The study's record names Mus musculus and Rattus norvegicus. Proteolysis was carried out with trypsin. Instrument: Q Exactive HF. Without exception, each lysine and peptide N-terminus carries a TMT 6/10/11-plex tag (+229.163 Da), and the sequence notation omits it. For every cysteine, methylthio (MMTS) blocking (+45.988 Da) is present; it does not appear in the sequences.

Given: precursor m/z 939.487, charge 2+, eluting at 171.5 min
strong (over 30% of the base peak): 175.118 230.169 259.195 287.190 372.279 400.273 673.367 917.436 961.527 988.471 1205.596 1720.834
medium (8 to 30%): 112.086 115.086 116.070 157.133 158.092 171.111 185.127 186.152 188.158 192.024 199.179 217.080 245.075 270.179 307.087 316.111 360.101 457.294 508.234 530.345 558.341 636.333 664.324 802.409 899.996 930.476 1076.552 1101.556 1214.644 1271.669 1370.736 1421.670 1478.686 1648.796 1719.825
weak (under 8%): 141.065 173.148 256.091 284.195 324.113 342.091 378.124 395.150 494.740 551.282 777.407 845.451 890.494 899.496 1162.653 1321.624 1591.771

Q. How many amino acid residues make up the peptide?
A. 16 residues in total.

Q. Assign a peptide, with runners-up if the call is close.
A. GLGTDEDAIIGVLACR, fairly confident

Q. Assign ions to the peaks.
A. 175.118 [y1], 324.113 [y2], 395.150 [y3], 508.234 [y4], 664.324 [y6], 777.407 [y7], 890.494 [y8], 961.527 [y9], 1076.552 [y10], 1205.596 [y11], 1421.670 [y13], 1478.686 [y14], 1591.771 [y15], 287.190 [b1], 400.273 [b2], 457.294 [b3], 558.341 [b4], 673.367 [b5], 802.409 [b6], 917.436 [b7], 988.471 [b8], 1101.556 [b9], 1214.644 [b10], 1271.669 [b11], 1370.736 [b12], 158.092 [y1-NH3], 307.087 [y2-NH3], 378.124 [y3-NH3], 259.195 [a1], 372.279 [a2], 530.345 [a4], 930.476 [precursor-H2O²⁺], 157.133 [internal-AI-CO], 171.111 [internal-LG], 185.127 [internal-AI], 217.080 [internal-TD], 245.075 [internal-DE], 270.179 [internal-IGV], 284.195 [internal-IIG], 316.111 [internal-EDA], 342.091 [internal-DED-H2O], 360.101 [internal-DED], 112.086 [immonium R-NH3], 230.169 [whole tag]

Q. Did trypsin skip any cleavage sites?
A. There are none.

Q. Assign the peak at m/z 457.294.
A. The peak at m/z 457.294 belongs to b3, i.e. the first 3 residues (GLG), charge 1+.

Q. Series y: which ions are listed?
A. y1, y2, y3, y4, y6, y7, y8, y9, y10, y11, y13, y14 and y15.

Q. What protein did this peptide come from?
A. Annexin A4 (Anxa4, P55260, Rattus norvegicus), residues 29 to 44.